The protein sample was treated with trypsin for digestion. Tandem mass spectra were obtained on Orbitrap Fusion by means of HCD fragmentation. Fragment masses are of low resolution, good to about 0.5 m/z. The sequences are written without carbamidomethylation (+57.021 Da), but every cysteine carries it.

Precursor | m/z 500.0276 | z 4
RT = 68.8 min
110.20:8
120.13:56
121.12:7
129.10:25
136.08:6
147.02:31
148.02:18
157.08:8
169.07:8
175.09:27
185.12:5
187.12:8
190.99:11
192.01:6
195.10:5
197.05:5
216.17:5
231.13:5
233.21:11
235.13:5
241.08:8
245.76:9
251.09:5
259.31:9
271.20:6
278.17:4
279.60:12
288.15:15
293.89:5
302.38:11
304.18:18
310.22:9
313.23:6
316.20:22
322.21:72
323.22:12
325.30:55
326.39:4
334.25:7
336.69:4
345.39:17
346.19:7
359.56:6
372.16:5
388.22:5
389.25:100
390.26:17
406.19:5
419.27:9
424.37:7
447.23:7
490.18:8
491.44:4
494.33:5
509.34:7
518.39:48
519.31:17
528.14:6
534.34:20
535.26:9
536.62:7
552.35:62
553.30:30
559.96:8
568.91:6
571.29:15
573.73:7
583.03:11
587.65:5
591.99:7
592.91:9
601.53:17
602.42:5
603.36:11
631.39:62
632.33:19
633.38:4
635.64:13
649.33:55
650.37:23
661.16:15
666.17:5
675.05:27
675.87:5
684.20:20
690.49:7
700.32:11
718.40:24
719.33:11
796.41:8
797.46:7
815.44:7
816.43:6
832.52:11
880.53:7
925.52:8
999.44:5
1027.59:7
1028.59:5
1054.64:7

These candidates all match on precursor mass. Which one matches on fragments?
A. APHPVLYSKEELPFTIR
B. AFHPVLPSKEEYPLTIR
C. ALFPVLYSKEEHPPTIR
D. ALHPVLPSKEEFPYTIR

D, which is ALHPVLPSKEEFPYTIR. Series b and y, matched ions: 8 for A, 8 for B, 12 for C and 27 for D.

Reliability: very strong
Annotation:
| m/z | ion |
|---|---|
| 389.25 | y3 |
| 322.21 | b3 |
| 631.39 | b6 |
| 552.35 | y4 |
| 120.13 | Imm-F |
| 649.33 | y5 |
| 325.30 | y5++ |
| 518.39 | b5 |
| 553.30 | y4 M+1 |
| 175.09 | y1 |
| 675.05 | b12++ or y11-H2O++ |
| 650.37 | y5 M+1 |
| 316.20 | b6++ |
| 684.20 | y11++ |
| 534.34 | y4-H2O |
| 304.18 | b3-H2O |
| 390.26 | y3 M+1 |
| 519.31 | b5 M+1 |
| 601.53 | b11++ |
| 288.15 | y2 |
| 635.64 | y10++ |
| 603.36 | a6 |
| 419.27 | b4 |
| 110.20 | Imm-H |
| 796.41 | y6 |
| 815.44 | b8 |
| 591.99 | y9++ |
| 271.20 | y2-NH3 |
| 136.08 | Imm-Y |
| 185.12 | b2 |